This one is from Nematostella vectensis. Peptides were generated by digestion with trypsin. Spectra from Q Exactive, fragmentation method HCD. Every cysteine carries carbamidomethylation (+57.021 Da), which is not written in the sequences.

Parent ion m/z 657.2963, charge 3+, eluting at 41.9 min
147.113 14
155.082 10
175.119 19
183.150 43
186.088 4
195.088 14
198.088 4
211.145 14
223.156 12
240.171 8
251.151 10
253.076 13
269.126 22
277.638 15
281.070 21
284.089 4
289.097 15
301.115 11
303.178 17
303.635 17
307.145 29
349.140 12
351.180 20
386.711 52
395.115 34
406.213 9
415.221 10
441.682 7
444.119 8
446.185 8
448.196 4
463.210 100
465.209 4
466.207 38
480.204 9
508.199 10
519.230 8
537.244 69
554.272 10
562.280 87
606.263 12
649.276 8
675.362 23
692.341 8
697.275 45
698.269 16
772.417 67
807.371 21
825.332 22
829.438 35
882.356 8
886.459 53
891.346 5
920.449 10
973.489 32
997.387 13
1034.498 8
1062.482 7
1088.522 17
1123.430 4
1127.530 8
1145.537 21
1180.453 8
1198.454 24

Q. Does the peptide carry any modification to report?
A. Nope.

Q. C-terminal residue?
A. R, arginine.

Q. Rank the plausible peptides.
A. HGGVDACQGDSGGPIVCQR (0.99)

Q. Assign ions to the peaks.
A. 175.12 y1 +R, 303.18 y2 +Q, 463.21 y3 +C, 562.28 y4 +V, 675.36 y5 +I, 772.42 y6 +P, 386.71 y6++, 829.44 y7 +G, 415.22 y7++, 886.46 y8 +G, 973.49 y9 +S, 1088.52 y10 +D, 1145.54 y11 +G, 195.09 b2 +HG, 351.18 b4 +GV, 466.21 b5 +D, 537.24 b6 +A, 269.13 b6++, 697.28 b7 +C, 349.14 b7++, 825.33 b8 +Q, 882.36 b9 +G, 441.68 b9++, 997.39 b10 +D, 1198.45 b13 +SGG, 446.19 y3-NH3, 1127.53 y11-H2O, 448.20 b5-H2O, 519.23 b6-H2O, 1123.43 b12-H2O, 1180.45 b13-H2O, 155.08 internal GP, 183.15 internal PI-CO, 186.09 internal QG, 211.15 internal PI, 289.10 internal CQ, 301.12 internal QGD

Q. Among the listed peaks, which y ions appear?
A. y1, y2, y3, y4, y5, y6, y7, y8, y9, y10 and y11.

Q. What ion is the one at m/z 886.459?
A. What appears at m/z 886.459 is y8, namely the last 8 residues (GGPIVCQR), charge 1+.